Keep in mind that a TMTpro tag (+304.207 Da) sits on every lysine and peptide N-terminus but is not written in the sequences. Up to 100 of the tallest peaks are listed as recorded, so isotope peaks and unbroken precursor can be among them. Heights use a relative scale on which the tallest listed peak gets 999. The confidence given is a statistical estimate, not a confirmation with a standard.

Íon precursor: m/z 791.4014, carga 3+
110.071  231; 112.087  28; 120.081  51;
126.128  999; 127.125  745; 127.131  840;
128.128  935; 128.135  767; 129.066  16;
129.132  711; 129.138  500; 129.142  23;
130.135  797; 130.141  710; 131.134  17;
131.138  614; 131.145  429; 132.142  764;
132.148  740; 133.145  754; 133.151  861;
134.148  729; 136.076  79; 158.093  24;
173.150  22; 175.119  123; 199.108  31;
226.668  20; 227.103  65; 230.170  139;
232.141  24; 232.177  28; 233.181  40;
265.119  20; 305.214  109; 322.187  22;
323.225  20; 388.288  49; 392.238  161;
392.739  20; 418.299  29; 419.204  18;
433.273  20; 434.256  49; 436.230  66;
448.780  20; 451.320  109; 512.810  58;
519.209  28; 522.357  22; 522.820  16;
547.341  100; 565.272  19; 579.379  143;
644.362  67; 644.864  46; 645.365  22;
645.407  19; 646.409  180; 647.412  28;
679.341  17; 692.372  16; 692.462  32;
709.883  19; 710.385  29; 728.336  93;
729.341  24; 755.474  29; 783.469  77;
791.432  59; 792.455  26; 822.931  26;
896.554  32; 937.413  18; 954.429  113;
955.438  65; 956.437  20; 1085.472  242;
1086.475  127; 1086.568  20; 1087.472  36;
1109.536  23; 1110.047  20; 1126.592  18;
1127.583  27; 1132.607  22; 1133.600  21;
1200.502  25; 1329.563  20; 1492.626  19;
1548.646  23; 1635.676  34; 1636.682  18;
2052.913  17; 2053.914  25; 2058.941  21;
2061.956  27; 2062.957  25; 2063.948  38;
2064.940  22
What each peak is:
126.128,reporter ion
128.128,reporter ion
133.151,reporter ion
127.131,reporter ion
130.135,reporter ion
128.135,reporter ion
132.142,reporter ion
133.145,reporter ion
127.125,reporter ion
132.148,reporter ion
134.148,reporter ion
129.132,reporter ion
130.141,reporter ion
131.138,reporter ion
129.138,reporter ion
131.145,reporter ion
1085.472,y8
1086.475,y8 M+1
175.119,y1
954.429,y7
305.214,tag ion
728.336,y5
136.076,immonium Y
644.362,b6^2
436.230,y3
955.438,y7 M+1
120.081,immonium F
644.864,b6^2 M+1
1087.472,y8 M+2
1635.676,y13
710.385,b7^2 M+1
519.209,internal PEYE
112.087,immonium R-17
822.931,b9^2
1200.502,y9
158.093,y1-17
729.341,y5 M+1
129.142,reporter ion
1548.646,y12
645.365,b6^2 M+2
322.187,y2
956.437,y7 M+2
709.883,b7^2
565.272,y4
419.204,y3-17
937.413,y7-17
1636.682,y13 M+1
131.134,reporter ion
522.820,b4^2
Proposed peptide: KSGYQDMPEYENFR
Estimated confidence: confident
PTMs: only the fixed ones
Formula: C93[13C]14H160N22[15N]4O32S
Calculated monoisotopic mass: 2371.1764 Da
Protein match: Protein transport protein Sec23A (SEC23A, Q15436)
Location: 669-682
Taxon: Homo sapiens
Observed mass: 2371.182 Da
Order not fixed by the main ion series: G3-Y4, P8-E9

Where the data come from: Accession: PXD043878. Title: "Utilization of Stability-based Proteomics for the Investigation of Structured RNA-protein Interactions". Sample organism: Homo sapiens. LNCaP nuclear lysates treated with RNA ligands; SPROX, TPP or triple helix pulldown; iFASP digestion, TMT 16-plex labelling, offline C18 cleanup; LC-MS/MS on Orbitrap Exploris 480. Digestion enzyme: trypsin. Recorded with HCD fragmentation (instrument: Orbitrap Exploris 480).